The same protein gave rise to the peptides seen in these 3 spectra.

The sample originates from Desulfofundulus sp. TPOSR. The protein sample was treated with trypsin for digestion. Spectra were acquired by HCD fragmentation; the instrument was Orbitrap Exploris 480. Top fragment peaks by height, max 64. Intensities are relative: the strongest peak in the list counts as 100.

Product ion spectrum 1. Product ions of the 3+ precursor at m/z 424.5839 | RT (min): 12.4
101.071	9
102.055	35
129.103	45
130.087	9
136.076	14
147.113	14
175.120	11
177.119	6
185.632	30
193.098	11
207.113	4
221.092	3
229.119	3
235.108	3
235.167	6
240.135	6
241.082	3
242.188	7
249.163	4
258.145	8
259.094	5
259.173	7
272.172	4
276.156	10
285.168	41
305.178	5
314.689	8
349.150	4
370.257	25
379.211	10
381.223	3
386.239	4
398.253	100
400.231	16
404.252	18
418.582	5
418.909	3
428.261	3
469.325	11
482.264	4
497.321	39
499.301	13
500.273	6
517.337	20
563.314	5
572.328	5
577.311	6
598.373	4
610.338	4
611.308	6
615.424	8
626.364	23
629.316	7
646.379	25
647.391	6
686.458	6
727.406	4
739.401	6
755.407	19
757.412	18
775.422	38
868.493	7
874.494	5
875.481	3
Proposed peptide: RQIVEELKEK [very high, 99%]
Identified fragments:
b3: 398.253
y1-H2O: 129.103
b2: 285.168
b4: 497.321
y6: 775.422
immonium E: 102.055
y5: 646.379
a3: 370.257
b5: 626.364
y4: 517.337
b6: 755.407
y3: 404.252
y6-H2O: 757.412
y1: 147.113
a4: 469.325
y2: 276.156
y6-H2O++: 379.211
y1-NH3: 130.087
immonium Q: 101.071
y2-H2O: 258.145
y5-H2O++: 314.689
int LK: 242.188
y4++: 259.173
b7: 868.493
int EELK: 500.273
int EE: 259.094
y7: 874.494
precursor-H2O+++: 418.582
b9++: 563.314
a5: 598.373
b4++: 249.163
y3-H2O: 386.239
int VE: 229.119
precursor-NH3+++: 418.909
int EE-H2O: 241.082
b3-NH3: 381.223

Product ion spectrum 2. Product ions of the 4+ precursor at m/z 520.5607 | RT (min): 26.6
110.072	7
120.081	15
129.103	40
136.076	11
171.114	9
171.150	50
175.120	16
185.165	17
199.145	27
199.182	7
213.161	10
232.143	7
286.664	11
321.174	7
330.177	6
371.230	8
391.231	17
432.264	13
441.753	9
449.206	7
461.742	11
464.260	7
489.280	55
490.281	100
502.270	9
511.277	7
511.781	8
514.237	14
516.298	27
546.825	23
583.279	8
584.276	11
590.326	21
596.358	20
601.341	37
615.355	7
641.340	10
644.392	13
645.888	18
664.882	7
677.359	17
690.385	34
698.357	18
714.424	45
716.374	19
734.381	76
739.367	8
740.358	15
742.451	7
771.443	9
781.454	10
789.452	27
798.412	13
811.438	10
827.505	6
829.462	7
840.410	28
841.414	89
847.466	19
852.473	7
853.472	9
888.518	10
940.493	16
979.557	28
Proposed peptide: KIYGLDVVVIPTHKPMIR [very high, 99%]
Identified fragments:
y8++: 490.281
b6: 690.385
y8: 979.557
y4: 516.298
b7: 789.452
y9++: 546.825
y10++: 596.358
y11++: 645.888
y6++: 391.231
y1: 175.120
y5: 644.392
immonium Y: 136.076
b8: 888.518
y6: 781.454
y7++: 441.753
b7-H2O: 771.443
int YGLD: 449.206
immonium H: 110.072

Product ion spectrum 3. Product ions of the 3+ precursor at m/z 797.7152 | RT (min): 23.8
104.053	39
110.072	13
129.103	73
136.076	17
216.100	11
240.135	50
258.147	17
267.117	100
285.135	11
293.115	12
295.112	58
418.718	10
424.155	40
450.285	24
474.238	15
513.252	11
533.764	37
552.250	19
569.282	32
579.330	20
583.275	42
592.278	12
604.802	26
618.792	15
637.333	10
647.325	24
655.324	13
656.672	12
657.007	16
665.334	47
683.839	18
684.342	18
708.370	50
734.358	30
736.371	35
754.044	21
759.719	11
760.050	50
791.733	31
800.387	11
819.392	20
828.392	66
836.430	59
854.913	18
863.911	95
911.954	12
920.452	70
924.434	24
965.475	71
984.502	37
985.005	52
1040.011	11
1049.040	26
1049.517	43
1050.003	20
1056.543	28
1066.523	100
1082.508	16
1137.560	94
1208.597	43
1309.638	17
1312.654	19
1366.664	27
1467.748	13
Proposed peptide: MYEKLAGMTGTAATEQEEFRK [high, 90%]
Identified fragments:
a2: 267.117
y8: 1066.523
y16++: 863.911
y9: 1137.560
y1-H2O: 129.103
y7: 965.475
y17++: 920.452
y15++: 828.392
y6: 836.430
b2: 295.112
y18++ M+1: 985.005
int EK-H2O: 240.135
y5: 708.370
b5: 665.334
y10: 1208.597
b11-H2O++: 583.275
b3: 424.155
immonium M: 104.053
y18++: 984.502
y8++: 533.764
b6: 736.371
y9++: 569.282
y13++: 734.358
y12: 1366.664
y10++: 604.802
b5-H2O: 647.325
y3: 450.285
b8: 924.434
y4: 579.330
b4: 552.250
y12++ M+1: 684.342
y16-H2O++: 854.913
y12++: 683.839
int EK: 258.147
y11: 1309.638
immonium Y: 136.076
b10: 1082.508
y18+++ M+1: 657.007
b12-H2O++: 618.792
y7-H2O++: 474.238
y11++: 655.324
y18+++: 656.672
b11++: 592.278
int YE: 293.115
b9++: 513.252
y19-H2O++: 1040.011
y6++: 418.718

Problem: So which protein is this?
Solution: Protein translocase subunit SecA (secA, A0A1M6BYY3, Desulfofundulus thermosubterraneus).

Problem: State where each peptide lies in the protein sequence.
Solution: MYEKLAGMTGTAATEQEEFRK (363-383), KIYGLDVVVIPTHKPMIR (383-400), RQIVEELKEK (726-735).

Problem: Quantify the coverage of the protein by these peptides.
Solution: 48 of 879 residues covered (5%).